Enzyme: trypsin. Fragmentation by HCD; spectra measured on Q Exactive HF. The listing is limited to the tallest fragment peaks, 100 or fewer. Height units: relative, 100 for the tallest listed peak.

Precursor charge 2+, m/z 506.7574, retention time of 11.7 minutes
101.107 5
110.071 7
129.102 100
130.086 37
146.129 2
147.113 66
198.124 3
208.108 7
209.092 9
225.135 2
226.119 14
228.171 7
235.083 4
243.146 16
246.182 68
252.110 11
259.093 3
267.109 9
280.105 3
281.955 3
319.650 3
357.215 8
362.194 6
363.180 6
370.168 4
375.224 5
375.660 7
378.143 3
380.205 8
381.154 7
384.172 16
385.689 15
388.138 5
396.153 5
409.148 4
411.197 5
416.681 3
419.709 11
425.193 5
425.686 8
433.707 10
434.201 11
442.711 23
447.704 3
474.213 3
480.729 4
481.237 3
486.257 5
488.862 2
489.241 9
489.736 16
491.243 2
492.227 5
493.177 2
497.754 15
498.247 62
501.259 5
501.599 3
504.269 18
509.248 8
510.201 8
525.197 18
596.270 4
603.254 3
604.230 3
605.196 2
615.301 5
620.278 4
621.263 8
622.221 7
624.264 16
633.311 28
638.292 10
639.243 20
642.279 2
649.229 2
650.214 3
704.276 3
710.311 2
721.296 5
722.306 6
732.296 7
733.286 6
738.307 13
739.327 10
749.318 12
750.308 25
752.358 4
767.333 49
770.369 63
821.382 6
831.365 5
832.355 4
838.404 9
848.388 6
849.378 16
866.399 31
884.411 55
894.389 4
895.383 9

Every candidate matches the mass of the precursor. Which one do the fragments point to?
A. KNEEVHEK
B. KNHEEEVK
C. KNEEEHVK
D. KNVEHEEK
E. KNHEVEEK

B, i.e. KNHEEEVK. Matching the b and y ions to the spectrum gives 8 for A, 18 for B, 11 for C, 8 for D and 12 for E.

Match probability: 99%
Explained peaks: 129.10: y1-H2O | 246.18: y2 | 147.11: y1 | 770.37: y6 | 498.25: precursor-NH3++ | 884.41: y7 | 767.33: b6 | 130.09: y1-NH3 | 866.40: b7 | 633.31: y5 | 750.31: b6-NH3 | 442.71: y7++ | 525.20: int. HEEE | 504.27: y4 | 384.17: b6++ | 243.15: b2 | 849.38: b7-NH3 | 385.69: y6++ | 497.75: precursor-H2O++ | 226.12: b2-NH3 | 749.32: b6-H2O | 252.11: int. NH | 434.20: y7-NH3++ | 433.71: b7++ | 638.29: b5 | 838.40: a7 | 267.11: int. HE | 380.21: b3 | 357.22: y3-H2O | 621.26: b5-NH3 | 509.25: b4 | 375.66: b6-NH3++ | 381.15: int. NHE | 110.07: immonium H | 228.17: y2-H2O | 362.19: b3-H2O | 848.39: b7-H2O | 363.18: b3-NH3 | 615.30: y5-H2O | 388.14: int. EEE | 425.19: b7-NH3++ | 492.23: b4-NH3 | 101.11: a1 | 375.22: y3 | 396.15: int. HEE | 486.26: y4-H2O | 752.36: y6-H2O | 620.28: b5-H2O | 378.14: int. HEE-H2O | 319.65: b5++ | 259.09: int. EE | 491.24: b4-H2O | 225.14: b2-H2O